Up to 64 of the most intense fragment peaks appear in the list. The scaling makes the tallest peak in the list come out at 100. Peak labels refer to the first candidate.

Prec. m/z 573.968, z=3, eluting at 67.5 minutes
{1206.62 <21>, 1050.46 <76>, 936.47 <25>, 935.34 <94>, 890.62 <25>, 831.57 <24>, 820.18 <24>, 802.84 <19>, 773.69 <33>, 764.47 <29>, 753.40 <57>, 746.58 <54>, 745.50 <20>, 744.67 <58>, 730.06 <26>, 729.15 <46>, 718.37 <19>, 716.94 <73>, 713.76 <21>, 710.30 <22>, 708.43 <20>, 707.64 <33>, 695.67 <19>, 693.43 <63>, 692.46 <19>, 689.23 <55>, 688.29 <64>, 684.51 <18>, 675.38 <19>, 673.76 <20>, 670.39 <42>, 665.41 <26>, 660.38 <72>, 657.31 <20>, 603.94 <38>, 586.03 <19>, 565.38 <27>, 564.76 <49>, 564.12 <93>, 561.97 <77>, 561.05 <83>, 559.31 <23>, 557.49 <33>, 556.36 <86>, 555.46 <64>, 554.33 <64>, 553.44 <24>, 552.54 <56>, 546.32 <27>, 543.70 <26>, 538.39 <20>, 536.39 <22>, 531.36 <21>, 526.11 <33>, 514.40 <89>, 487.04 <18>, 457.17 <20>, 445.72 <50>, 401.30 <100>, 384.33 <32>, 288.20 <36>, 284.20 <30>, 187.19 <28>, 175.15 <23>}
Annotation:
175.15 y1
288.20 y2
401.30 y3
514.40 y4
670.39 y6
753.40 y14++
564.12 b5
693.43 b6
1050.46 b10
526.11 b10++
1206.62 b12
603.94 b12++
660.38 b13++
716.94 b14++
773.69 b15++
546.32 b5-H2O
675.38 b6-H2O
187.19 a2
665.41 a6
764.47 b7 or b15-H2O++
Peptide: TLDYAEAGDNVGILLR (confidence 99%)
Molecular formula: C75H122N20O26 | Theoretical neutral mass: 1718.8839 Da | Matched intensity: 38% | Source protein: Elongation factor Tu (tuf, A0A1M5ZS90) | Position in protein: 267-282 | Precursor neutral mass: 1718.882 Da

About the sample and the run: Synthetic consortia of gut-derived bacteria were grown as single cultures, pairwise cultures and four-member communities in YCFA medium with wheat straw fiber or fructose as the carbon source. Proteomes of cell pellets and supernatants were profiled to test how community partners, versus carbon source, shape each species' protein abundance and functional overlap. Cell pellets sonicated, proteins separated by SDS-PAGE with in-gel digestion, or S-Trap plus basic pH reversed-phase fractionation for pairwise pellets; supernatants enriched with StrataClean beads then gel. C18 nanoLC, CID data-dependent MS/MS on LTQ Orbitrap, Velos Pro or Elite. Experimental condition: medium: YCFA medium. Digestion of the proteins employed trypsin. Fragmentation was carried out by CID. MS2 resolution: low (0.5 m/z tolerance).